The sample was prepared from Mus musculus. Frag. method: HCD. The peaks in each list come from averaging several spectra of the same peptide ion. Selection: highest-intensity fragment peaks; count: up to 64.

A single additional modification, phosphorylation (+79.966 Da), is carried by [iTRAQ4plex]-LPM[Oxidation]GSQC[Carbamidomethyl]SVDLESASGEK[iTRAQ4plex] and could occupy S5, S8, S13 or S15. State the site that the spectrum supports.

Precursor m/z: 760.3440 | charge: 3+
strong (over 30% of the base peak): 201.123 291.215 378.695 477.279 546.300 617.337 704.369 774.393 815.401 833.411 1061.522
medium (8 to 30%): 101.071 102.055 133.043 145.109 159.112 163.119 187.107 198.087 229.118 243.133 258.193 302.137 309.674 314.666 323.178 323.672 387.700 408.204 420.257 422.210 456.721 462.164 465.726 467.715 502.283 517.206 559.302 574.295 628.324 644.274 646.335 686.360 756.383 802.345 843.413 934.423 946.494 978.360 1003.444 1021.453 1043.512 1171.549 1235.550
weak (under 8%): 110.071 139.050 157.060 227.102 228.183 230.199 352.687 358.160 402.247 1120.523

The modification is placed on S15, which gives [iTRAQ4plex]-LPM[Oxidation]GSQC[Carbamidomethyl]SVDLESAS[Phospho]GEK[iTRAQ4plex]. Fits S15, not S13: y5++ at 358.160 and y4 at 644.274. y4 at 644.274, b8 at 1021.453 and b10 at 1235.550: consistent with S15, not with S8. Checked against b5 at 646.335, b6 at 774.393 and b10 at 1235.550: S15 fits, no fit for S5.

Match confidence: 0.99
Fragment ions: 291.215 = y1 | 704.369 = y6-H3PO4 | 546.300 = y4-H3PO4 | 617.337 = y5-H3PO4 | 477.279 = y3 | 833.411 = y7-H3PO4 | 774.393 = b6 | 1061.522 = y9-H3PO4 | 201.123 = int DL-CO | 145.109 = tag ion | 1235.550 = b10 | 1003.444 = b8-H2O | 502.283 = b3 | 646.335 = b5 | 628.324 = b5-H2O | 559.302 = b4 | 946.494 = y8-H3PO4 | 258.193 = b1 | 229.118 = int DL | 462.164 = int C[Carbamidomethyl]SVD | 133.043 = C(cam) immonium | 302.137 = int SVD | 934.423 = b7 | 420.257 = y2 | 756.383 = b6-H2O | 1021.453 = b8 | 644.274 = y4 | 159.112 = int SV-CO | 243.133 = int LE | 187.107 = int SV | 101.071 = Q immonium | 802.345 = y6 | 102.055 = E immonium | 1171.549 = b10-CH4SO | 517.206 = int PM[Oxidation]GSQ | 358.160 = y5++ | 230.199 = a1 | 352.687 = y6-H3PO4++ | 402.247 = y2-H2O | 1120.523 = b9